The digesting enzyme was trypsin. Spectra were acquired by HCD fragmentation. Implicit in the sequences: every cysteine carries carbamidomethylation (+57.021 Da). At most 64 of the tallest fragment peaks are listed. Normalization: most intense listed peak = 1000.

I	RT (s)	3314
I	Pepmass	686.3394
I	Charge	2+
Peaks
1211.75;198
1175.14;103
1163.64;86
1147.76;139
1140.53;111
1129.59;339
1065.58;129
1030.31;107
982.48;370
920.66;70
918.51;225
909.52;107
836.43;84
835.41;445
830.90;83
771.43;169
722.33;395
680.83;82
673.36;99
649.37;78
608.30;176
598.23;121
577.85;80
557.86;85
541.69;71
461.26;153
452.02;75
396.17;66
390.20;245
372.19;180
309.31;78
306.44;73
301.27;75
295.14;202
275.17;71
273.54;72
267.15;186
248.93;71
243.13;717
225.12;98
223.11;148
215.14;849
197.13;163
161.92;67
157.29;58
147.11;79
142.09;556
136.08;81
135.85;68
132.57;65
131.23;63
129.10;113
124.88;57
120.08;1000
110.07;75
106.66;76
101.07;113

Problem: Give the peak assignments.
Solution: 147.11 = y1+; 275.17 = y2+; 461.26 = y3+; 608.30 = y4+; 722.33 = y5+; 835.41 = y6+; 982.48 = y7+; 243.13 = b2+; 390.20 = b3+; 129.10 = y1-H2O+; 225.12 = b2-H2O+; 372.19 = b3-H2O+; 215.14 = a2+; 267.15 = FF-CO internal; 295.14 = FF internal; 101.07 = imm(Q); 120.08 = imm(F)

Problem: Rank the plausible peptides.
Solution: ELFFINM[Oxidation]WQK
Estimated probability: 0.99

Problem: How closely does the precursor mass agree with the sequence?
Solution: theoretical_mz=686.3419; error=-3.7 ppm.